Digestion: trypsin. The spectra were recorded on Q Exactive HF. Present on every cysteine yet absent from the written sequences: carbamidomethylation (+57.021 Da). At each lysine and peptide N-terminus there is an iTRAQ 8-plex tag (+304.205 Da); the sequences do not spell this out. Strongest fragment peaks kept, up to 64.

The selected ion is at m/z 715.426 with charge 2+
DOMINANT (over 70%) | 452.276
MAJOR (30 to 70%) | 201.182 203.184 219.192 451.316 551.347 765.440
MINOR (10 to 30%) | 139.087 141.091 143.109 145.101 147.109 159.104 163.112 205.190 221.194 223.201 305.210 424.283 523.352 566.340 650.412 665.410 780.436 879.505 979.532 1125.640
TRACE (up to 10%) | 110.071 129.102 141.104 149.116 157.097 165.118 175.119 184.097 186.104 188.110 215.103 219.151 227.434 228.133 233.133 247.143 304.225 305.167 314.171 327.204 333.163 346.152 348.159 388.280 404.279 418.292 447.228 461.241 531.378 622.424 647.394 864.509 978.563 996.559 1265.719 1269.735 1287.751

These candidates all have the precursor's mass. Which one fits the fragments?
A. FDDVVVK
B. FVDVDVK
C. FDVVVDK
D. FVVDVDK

D fits best. Matched b and y fragment ions: 4 for A, 8 for B, 8 for C and 12 for D.

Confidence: 99%
Fragment matches: {"internal VD": 215.103, "tag ion": 305.210, "internal VVD": 314.171, "a1": 424.283, "y1": 451.316, "b1": 452.276, "a2": 523.352, "b2": 551.347, "y2": 566.340, "a3": 622.424, "y3-H2O": 647.394, "b3": 650.412, "y3": 665.410, "b4": 765.440, "y4": 780.436, "b5": 864.509, "y5": 879.505, "y6": 978.563, "b6": 979.532}